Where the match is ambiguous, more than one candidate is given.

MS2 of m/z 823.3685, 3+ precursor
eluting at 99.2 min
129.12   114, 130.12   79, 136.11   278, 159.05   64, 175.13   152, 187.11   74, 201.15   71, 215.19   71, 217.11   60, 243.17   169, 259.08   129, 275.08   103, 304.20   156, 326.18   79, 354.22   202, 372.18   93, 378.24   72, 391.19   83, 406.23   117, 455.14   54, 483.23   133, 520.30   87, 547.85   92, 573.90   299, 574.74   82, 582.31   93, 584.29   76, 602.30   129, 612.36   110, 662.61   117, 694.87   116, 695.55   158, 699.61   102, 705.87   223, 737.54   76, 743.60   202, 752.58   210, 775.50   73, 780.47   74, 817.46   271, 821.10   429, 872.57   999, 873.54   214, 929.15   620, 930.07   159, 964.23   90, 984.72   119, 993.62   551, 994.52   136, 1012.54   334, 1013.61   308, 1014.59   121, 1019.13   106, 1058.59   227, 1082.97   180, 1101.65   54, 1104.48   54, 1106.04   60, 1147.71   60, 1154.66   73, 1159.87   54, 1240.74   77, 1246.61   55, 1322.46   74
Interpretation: (-17.03)-QELEEICHDLEARVEEEEER
ID confidence: very strong
Modified residues: cyclisation to pyroglutamate on the N-terminus; Calculated monoisotopic mass: 2467.0809 Da; Backbone bonds with an ion: 12 of 19; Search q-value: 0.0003; Protein's organism: Mus musculus; Observed mass: 2467.084 Da; Order taken from the database: Q1-L3, L10-E11, A12-R13, V14-E17
Assignments:
m/z 175.13: y1 +R
m/z 304.20: y2 +E
m/z 217.11: y3 2+ +E
m/z 573.90: y9 2+
m/z 694.87: y11 2+ +LE
m/z 752.58: y12 2+ +D
m/z 821.10: y13 2+ +H
m/z 547.85: y13 3+
m/z 872.57: y14 2+ +C
m/z 582.31: y14 3+
m/z 929.15: y15 2+ +I
m/z 993.62: y16 2+ +E
m/z 705.87: y17 3+ +E
m/z 354.22: b3 +(-17.03)-QEL
m/z 483.23: b4 +E
m/z 612.36: b5 +E
m/z 1322.46: b11
m/z 775.50: b13 2+ +AR
m/z 1082.97: b18 2+
m/z 1147.71: b19 2+ +E
m/z 984.72: y16-H2O 2+
m/z 326.18: a3
m/z 455.14: a4
m/z 584.29: a5
m/z 743.60: y18 3+ or y12-H2O 2+
m/z 817.46: precursor-H2O 3+

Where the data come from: organism=Mus musculus. Conditions of this sample: strain: TX1072 female embryonic stem cell line or derived clone; material: embryonic stem cell nuclear extract; extract: anti-FLAG immunoprecipitation, on-bead digest. Proteins were cut into peptides with trypsin. The instrument in this experiment was Orbitrap Fusion; ions were fragmented by HCD. MS2 resolution: low (0.5 m/z tolerance).